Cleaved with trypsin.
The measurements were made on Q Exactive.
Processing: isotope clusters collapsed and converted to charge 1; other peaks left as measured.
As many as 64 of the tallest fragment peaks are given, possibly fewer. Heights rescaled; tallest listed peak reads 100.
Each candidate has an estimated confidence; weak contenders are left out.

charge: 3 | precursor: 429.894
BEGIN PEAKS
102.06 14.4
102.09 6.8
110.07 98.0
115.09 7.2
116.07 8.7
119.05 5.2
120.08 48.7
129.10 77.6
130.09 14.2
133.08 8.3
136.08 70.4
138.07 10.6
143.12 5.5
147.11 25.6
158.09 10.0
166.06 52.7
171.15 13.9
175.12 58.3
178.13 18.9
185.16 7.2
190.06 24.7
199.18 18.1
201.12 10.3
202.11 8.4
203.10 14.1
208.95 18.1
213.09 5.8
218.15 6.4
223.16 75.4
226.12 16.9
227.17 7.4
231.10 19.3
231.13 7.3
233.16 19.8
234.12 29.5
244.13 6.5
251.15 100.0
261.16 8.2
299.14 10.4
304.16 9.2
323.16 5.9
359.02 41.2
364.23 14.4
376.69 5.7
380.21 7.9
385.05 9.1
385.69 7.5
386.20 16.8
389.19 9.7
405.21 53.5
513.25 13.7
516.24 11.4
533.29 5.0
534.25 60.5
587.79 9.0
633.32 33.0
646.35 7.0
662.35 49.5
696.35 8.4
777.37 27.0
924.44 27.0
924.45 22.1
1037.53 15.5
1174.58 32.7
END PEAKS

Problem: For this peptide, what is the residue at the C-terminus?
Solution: It is arginine (R).

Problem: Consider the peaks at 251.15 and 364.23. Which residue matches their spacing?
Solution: Between the peaks lies a gap of 113.08, matching leucine or isoleucine (L/I), for which the residue mass is 113.08.

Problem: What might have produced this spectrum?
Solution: IHIFDKETER, 99%

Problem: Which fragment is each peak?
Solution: 102.06 [Imm-E], 110.07 [Imm-H], 120.08 [Imm-F], 158.09 [y1-NH3], 175.12 [y1], 203.10 [ET-CO internal], 213.09 [ET-H2O internal], 223.16 [a2], 231.10 [ET internal], 233.16 [IF-CO internal], 244.13 [DK internal], 251.15 [b2], 261.16 [IF internal], 304.16 [y2], 323.16 [y5-NH3 2+], 364.23 [b3], 389.19 [y6 2+], 405.21 [y3], 513.25 [HIFD internal], 516.24 [y4-H2O], 534.25 [y4], 587.79 [y9 2+], 662.35 [y5], 777.37 [y6], 924.45 [y7], 1037.53 [y8], 1174.58 [y9]

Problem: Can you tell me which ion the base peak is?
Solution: m/z 251.15 corresponds to b2, i.e. the first 2 residues (IH), charge 1+.

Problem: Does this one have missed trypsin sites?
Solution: The count is 1, after K6.